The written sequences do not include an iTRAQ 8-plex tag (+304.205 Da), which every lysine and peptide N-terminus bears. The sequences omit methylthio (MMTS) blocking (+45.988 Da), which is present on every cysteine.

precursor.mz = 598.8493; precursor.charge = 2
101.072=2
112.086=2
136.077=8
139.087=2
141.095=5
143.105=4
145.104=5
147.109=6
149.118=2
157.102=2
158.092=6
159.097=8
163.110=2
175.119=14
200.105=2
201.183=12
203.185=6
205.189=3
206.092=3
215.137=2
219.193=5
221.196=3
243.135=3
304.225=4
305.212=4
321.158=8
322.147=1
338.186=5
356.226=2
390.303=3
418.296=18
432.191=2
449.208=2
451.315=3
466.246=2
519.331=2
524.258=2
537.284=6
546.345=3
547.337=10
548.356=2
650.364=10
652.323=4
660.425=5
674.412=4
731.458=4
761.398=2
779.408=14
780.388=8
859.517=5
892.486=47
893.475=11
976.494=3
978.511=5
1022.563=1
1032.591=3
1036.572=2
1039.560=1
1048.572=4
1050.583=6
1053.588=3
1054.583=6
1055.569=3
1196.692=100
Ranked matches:
- LELAQYR - 99%
Monoisotopic mass: 1195.6868 Da
Precursor mass error: -2.3 ppm
Protein match: ATP synthase F(1) complex subunit alpha, mitochondrial (ATP5F1A, P25705)
Residues: 435-441
Observed mass: 1195.684 Da
Fragment matches:
| m/z | ion |
|---|---|
| 101.072 | imm Q |
| 112.086 | imm R-NH3 |
| 136.077 | imm Y |
| 158.092 | y1-NH3 |
| 175.119 | y1 |
| 305.212 | tag ion |
| 321.158 | y2-NH3 |
| 338.186 | y2 |
| 390.303 | a1 |
| 418.296 | b1 |
| 449.208 | y3-NH3 |
| 466.246 | y3 |
| 537.284 | y4 |
| 547.337 | b2 |
| 650.364 | y5 |
| 660.425 | b3 |
| 731.458 | b4 |
| 761.398 | y6-H2O |
| 779.408 | y6 |
| 859.517 | b5 |
| 1022.563 | b6 |
| 1196.692 | precursor |

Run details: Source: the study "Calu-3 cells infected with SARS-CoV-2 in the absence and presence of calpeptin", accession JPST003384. Sample from Homo sapiens. Sample details: strain: Calu-3; material: cells. Enzyme used for proteolysis: trypsin. The experiment used TripleTOF 5600 as its mass spectrometer.